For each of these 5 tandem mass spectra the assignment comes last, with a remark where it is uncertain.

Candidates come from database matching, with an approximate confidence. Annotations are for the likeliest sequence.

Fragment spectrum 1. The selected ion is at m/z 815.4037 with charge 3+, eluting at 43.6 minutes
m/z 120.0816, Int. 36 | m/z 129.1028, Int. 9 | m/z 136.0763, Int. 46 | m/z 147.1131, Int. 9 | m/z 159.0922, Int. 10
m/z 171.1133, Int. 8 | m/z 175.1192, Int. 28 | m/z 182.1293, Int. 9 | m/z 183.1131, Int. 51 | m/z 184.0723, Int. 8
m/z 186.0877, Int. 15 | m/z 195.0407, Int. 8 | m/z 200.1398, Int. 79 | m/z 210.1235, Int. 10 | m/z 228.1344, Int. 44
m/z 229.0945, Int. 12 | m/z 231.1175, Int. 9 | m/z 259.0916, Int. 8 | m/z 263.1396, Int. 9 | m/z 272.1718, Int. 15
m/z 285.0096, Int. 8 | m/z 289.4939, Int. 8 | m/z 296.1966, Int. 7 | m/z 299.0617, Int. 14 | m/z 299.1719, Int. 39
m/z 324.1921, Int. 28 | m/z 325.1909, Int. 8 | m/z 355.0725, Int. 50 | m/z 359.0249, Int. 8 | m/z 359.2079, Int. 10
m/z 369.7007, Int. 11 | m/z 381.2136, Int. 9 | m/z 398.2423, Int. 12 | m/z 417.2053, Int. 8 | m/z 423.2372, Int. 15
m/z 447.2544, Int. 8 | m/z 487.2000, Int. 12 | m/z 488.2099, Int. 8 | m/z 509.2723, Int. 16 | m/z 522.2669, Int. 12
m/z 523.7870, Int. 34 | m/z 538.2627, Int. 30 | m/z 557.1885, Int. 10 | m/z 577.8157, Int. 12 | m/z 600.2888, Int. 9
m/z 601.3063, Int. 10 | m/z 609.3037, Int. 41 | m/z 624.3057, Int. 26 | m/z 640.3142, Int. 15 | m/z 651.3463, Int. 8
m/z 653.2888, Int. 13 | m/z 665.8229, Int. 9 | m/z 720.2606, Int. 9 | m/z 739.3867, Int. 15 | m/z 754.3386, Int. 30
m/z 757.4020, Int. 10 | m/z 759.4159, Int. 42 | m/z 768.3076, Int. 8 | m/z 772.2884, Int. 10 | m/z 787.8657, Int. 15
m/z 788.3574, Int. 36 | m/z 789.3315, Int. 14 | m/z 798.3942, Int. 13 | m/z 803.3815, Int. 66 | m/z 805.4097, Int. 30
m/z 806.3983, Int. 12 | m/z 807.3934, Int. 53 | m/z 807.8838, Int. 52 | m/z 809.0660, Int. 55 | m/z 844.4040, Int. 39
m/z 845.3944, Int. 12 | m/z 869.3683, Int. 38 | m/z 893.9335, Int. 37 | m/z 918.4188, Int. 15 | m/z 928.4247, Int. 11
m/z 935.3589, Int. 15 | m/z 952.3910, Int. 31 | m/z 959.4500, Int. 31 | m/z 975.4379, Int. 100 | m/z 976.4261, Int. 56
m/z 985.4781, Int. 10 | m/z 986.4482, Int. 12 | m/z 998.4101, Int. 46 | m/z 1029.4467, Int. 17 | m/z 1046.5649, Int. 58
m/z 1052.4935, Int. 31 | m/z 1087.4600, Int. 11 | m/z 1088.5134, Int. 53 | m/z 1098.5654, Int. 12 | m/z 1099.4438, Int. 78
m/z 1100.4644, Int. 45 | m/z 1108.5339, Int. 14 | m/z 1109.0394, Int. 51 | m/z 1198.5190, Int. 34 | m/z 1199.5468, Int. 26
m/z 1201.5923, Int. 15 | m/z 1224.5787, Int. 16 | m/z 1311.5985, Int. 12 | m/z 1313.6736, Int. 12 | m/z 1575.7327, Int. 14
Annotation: 136.0763 -> immonium Y; 175.1192 -> y1; 200.1398 -> a2; 210.1235 -> b2-H2O; 228.1344 -> b2; 272.1718 -> y2; 299.1719 -> int LGQ; 324.1921 -> b3-NH3; 359.2079 -> y3; 381.2136 -> b4-NH3; 398.2423 -> b4; 488.2099 -> y9++; 509.2723 -> b5-NH3; 522.2669 -> y4; 601.3063 -> y11++; 609.3037 -> y5; 640.3142 -> b6-NH3; 665.8229 -> y12++; 739.3867 -> b7-NH3; 787.8657 -> y14++; 803.3815 -> y7; 809.0660 -> prec-H2O+++; 844.4040 -> y15++; 893.9335 -> y16++; 918.4188 -> y8; 959.4500 -> y17++; 975.4379 -> y9; 1088.5134 -> y10; 1108.5339 -> y20++; 1109.0394 -> y20++ iso1; 1201.5923 -> y11; 1224.5787 -> b11-H2O
Proposed peptides:
  QVLGQMVIDEELLGDGHSYSPR as its M+1 isotope (prob. 0.80)
  QVLGQ[Deamidated]MVIDEELLGDGHSYSPR (prob. 0.10)
Neutral mass: 2443.189 Da (M+1 peak)

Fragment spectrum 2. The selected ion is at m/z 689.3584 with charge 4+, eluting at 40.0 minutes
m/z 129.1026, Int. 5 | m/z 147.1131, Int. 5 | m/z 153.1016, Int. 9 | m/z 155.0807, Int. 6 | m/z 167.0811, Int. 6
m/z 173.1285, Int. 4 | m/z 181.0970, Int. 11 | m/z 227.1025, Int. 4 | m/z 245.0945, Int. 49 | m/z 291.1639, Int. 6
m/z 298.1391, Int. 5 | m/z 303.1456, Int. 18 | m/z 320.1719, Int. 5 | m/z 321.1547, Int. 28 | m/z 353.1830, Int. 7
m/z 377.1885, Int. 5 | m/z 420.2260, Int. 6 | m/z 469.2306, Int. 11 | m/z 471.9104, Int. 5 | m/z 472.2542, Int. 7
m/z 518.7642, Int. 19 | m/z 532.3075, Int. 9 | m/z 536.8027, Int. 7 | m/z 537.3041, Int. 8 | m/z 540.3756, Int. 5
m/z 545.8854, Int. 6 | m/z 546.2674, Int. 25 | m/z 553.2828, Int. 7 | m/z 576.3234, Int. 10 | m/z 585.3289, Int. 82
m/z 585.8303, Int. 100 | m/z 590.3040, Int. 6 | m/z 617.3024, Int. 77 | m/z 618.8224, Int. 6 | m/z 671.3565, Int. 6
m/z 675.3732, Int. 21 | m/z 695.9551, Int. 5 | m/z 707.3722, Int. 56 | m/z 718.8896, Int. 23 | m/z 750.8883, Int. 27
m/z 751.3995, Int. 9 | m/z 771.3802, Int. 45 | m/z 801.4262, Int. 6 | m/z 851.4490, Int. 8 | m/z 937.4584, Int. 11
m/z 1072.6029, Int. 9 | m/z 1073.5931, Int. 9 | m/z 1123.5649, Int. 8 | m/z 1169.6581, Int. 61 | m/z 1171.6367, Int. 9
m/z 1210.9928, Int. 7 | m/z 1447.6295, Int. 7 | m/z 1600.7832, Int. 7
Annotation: 129.1026 -> y1-H2O; 147.1131 -> y1; 155.0807 -> int PG; 227.1025 -> int PE; 245.0945 -> int PM[Oxidation]; 291.1639 -> y3; 298.1391 -> int PEA; 303.1456 -> b2-NH3; 320.1719 -> b2; 377.1885 -> b7-H2O++; 469.2306 -> b9-H2O++; 518.7642 -> b10-H2O++; 532.3075 -> y5; 536.8027 -> y10++; 537.3041 -> y10++ iso1; 546.2674 -> b4; 576.3234 -> y11-H2O++; 585.3289 -> y11++; 585.8303 -> y11++ iso1; 617.3024 -> b5; 618.8224 -> b12-H2O++; 675.3732 -> y13-CH4SO++; 707.3722 -> y13++; 718.8896 -> y14-CH4SO++; 750.8883 -> y14++; 771.3802 -> b7; 937.4584 -> b9-H2O; 1072.6029 -> y10; 1123.5649 -> b11-H2O; 1169.6581 -> y11
Proposed peptides:
  YRPEAPGPSVSLSPM[Oxidation]PPSEVKLQSGK (prob. 0.90)
Intensity explained: 80%
Neutral mass: 2753.404 Da

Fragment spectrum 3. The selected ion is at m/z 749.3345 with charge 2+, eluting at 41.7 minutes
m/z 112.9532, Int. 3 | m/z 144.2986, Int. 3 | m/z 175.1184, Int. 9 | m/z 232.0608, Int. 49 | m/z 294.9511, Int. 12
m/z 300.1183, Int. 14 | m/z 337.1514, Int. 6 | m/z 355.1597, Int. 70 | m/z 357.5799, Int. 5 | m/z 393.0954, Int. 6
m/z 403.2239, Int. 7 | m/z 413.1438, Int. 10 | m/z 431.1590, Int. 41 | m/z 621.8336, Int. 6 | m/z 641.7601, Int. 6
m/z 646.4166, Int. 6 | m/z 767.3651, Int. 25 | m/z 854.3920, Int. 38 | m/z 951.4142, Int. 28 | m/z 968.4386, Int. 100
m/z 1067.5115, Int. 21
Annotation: 175.1184 -> y1; 300.1183 -> b3; 403.2239 -> y3; 413.1438 -> b4-H2O; 431.1590 -> b4; 767.3651 -> y6; 854.3920 -> y7; 951.4142 -> y8-NH3; 968.4386 -> y8; 1067.5115 -> y9
Proposed peptides:
  [Gln->pyro-Glu]-QSTMVNSSNYLDR (prob. 0.99)
Intensity explained: 63%
Neutral mass: 1496.654 Da

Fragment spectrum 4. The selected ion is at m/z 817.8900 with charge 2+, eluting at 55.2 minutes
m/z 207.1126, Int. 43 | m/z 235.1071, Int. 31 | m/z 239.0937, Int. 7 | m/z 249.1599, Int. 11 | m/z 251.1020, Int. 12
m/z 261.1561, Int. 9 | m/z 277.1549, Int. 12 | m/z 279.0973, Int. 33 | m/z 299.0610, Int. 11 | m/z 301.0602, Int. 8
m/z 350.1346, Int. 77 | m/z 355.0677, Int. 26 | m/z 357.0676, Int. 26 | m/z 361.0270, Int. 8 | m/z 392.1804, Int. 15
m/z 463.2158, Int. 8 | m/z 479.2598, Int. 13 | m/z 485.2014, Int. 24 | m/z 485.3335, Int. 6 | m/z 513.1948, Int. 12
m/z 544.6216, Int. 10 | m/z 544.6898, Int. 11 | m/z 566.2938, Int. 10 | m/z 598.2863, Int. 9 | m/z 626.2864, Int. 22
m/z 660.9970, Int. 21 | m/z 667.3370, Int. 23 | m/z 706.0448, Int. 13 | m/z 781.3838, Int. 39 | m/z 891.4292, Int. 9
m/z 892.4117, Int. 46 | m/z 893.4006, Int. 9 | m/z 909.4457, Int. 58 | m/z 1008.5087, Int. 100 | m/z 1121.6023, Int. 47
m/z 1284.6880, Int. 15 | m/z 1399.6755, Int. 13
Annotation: 207.1126 -> a2; 235.1071 -> b2; 249.1599 -> int YL-CO; 251.1020 -> int YD-CO; 261.1561 -> y2; 277.1549 -> int YL; 279.0973 -> int YD; 350.1346 -> b3; 392.1804 -> int DYL; 479.2598 -> y4; 485.2014 -> a4; 513.1948 -> b4; 566.2938 -> y5; 598.2863 -> a5; 626.2864 -> b5; 667.3370 -> y6; 781.3838 -> y7; 891.4292 -> y8-H2O; 892.4117 -> y8-NH3; 909.4457 -> y8; 1008.5087 -> y9; 1121.6023 -> y10; 1399.6755 -> y12
Proposed peptides:
  AYDYLVQNTSFANK as its M+1 isotope (prob. 0.90)
Intensity explained: 79%
Neutral mass: 1633.765 Da (M+1 peak)

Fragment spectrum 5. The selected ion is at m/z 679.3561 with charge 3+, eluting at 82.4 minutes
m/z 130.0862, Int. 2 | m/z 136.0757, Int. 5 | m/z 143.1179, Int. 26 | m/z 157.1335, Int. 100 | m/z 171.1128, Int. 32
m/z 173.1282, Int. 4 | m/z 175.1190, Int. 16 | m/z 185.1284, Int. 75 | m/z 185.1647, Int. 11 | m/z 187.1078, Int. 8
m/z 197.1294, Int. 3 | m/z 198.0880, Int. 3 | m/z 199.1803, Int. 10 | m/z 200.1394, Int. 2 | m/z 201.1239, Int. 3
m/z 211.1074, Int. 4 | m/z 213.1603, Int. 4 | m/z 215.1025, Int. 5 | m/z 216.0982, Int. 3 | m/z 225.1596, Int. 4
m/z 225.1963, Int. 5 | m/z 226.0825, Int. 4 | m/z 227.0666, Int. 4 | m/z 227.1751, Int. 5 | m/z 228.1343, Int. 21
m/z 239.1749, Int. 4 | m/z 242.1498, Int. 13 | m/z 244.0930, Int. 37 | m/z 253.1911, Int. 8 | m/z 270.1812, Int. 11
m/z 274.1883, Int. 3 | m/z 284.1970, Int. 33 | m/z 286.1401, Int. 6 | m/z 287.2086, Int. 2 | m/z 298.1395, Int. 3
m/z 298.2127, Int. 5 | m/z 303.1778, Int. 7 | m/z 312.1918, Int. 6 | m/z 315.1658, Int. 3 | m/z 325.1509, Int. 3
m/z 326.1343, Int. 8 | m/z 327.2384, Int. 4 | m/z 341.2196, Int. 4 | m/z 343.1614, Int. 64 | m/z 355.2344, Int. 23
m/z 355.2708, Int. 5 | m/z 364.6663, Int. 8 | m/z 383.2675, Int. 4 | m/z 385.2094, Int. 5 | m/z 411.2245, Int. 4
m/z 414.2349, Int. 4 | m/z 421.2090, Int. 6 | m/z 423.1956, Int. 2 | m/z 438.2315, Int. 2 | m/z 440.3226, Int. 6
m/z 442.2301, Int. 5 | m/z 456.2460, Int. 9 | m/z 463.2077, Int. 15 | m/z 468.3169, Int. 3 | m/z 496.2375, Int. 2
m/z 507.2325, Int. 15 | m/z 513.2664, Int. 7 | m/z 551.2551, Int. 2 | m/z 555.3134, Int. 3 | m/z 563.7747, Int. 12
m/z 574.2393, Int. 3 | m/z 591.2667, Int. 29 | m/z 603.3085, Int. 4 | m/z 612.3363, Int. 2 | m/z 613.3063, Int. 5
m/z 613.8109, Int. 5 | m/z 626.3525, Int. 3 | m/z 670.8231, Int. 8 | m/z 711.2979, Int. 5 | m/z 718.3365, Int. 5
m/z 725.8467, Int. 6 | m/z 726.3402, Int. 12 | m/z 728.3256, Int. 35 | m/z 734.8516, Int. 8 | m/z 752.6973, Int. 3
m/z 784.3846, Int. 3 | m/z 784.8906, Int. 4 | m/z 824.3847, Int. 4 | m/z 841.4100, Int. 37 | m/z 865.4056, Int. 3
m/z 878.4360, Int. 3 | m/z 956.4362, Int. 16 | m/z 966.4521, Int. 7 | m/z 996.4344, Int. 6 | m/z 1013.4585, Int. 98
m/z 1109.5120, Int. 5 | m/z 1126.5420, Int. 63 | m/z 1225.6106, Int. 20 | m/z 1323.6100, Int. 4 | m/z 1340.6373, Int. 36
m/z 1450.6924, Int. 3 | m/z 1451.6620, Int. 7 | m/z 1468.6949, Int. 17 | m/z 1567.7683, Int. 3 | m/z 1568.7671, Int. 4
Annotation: 143.1179 -> int LG-CO; 157.1335 -> a2; 171.1128 -> int LG; 175.1190 -> y1; 185.1284 -> b2; 185.1647 -> int LV-CO; 187.1078 -> int DV-CO; 199.1803 -> int LL-CO; 200.1394 -> int VQ-CO; 213.1603 -> int LV; 215.1025 -> int DV; 216.0982 -> int QD-CO; 227.1751 -> int LL; 228.1343 -> int VQ; 244.0930 -> int QD; 270.1812 -> int GLV; 284.1970 -> int LLG; 286.1401 -> int IGD; 298.2127 -> b3; 303.1778 -> y2; 327.2384 -> a4; 341.2196 -> int LVQ; 343.1614 -> int VQD; 355.2344 -> b4; 364.6663 -> y5++; 383.2675 -> int LGLV; 385.2094 -> int DVIG; 421.2090 -> y6++; 423.1956 -> int GDLH; 440.3226 -> a5; 442.2301 -> int VQDV; 456.2460 -> int LVQD; 463.2077 -> y3; 468.3169 -> b5; 507.2325 -> y8++; 563.7747 -> y9++; 574.2393 -> y4-NH3; 591.2667 -> y4; 613.3063 -> y10++; 613.8109 -> y10++ iso1; 670.8231 -> y11++; 711.2979 -> y5-NH3; 725.8467 -> y12-H2O++; 726.3402 -> y12-NH3++; 728.3256 -> y5; 734.8516 -> y12++; 784.3846 -> y13++; 784.8906 -> y13++ iso1; 824.3847 -> y6-NH3; 841.4100 -> y6; 956.4362 -> y7; 996.4344 -> y8-NH3; 1013.4585 -> y8; 1109.5120 -> y9-NH3; 1126.5420 -> y9; 1225.6106 -> y10; 1323.6100 -> y11-NH3; 1340.6373 -> y11; 1450.6924 -> y12-H2O; 1451.6620 -> y12-NH3; 1468.6949 -> y12; 1567.7683 -> y13; 1568.7671 -> y13 iso1
Proposed peptides:
  ALLGLVQDVIGDLHQC[Carbamidomethyl]QR as its M+1 isotope (prob. 0.90)
Intensity explained: 87%
Neutral mass: 2035.046 Da (M+1 peak)

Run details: This sample is of Homo sapiens origin. The digesting enzyme was trypsin. The experiment used HCD for fragmentation.